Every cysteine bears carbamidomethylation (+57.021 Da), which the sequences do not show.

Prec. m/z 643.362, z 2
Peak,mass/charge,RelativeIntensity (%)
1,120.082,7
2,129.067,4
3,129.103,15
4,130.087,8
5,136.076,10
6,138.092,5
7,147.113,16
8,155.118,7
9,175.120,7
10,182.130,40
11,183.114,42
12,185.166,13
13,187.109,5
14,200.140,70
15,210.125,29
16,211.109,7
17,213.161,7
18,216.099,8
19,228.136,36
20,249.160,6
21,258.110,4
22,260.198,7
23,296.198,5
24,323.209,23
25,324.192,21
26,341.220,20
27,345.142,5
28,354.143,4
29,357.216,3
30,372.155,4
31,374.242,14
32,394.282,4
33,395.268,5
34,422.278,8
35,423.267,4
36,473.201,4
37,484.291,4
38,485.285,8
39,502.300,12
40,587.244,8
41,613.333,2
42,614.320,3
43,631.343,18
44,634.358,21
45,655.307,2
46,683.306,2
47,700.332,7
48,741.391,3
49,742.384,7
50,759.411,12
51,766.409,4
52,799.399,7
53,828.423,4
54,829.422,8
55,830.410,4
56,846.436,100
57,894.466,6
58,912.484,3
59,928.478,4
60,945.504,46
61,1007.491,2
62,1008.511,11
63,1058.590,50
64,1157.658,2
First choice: QVLVSQEQNIK
Certainty: secure
Other candidates: none found
PTMs: none; Elemental formula: C55H96N16O19; Calculated mass: 1284.7038 Da; Share of listed intensity explained: 76%; Bond coverage: 9 of 10; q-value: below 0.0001; Residues the ladder does not order: S5-Q6
Fragment assignments: 129.103 -> y1-H2O; 130.087 -> y1-NH3; 147.113 -> y1; 185.166 -> VL-CO internal; 187.109 -> VS internal; 200.140 -> a2; 210.125 -> b2-H2O; 211.109 -> b2-NH3; 213.161 -> VL internal; 216.099 -> SQ internal; 228.136 -> b2; 258.110 -> QE internal; 260.198 -> y2; 323.209 -> b3-H2O; 324.192 -> b3-NH3; 341.220 -> b3; 345.142 -> SQE internal; 354.143 -> EQN-H2O internal; 357.216 -> y3-NH3; 372.155 -> EQN internal; 374.242 -> y3; 422.278 -> b4-H2O; 423.267 -> b4-NH3; 473.201 -> SQEQ internal; 484.291 -> y4-H2O; 502.300 -> y4; 613.333 -> y5-H2O; 614.320 -> y5-NH3; 631.343 -> y5; 634.358 -> parent-H2O++; 741.391 -> y6-H2O; 742.384 -> y6-NH3; 766.409 -> b7-H2O; 828.423 -> y7-H2O; 846.436 -> y7; 894.466 -> b8-H2O; 912.484 -> b8; 928.478 -> y8-NH3; 945.504 -> y8; 1008.511 -> b9-H2O; 1058.590 -> y9; 1157.658 -> y10

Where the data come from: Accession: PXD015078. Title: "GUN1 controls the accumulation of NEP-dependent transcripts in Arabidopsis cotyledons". Sample origin: Arabidopsis thaliana. Conditions of this sample: strain: Col-0; genotype: wild type; material: seedlings (cotyledons); treatment: none (no lincomycin); time: 6 days after sowing; extract: soluble protein fraction. The proteins were cleaved with trypsin. Acquired on Q Exactive.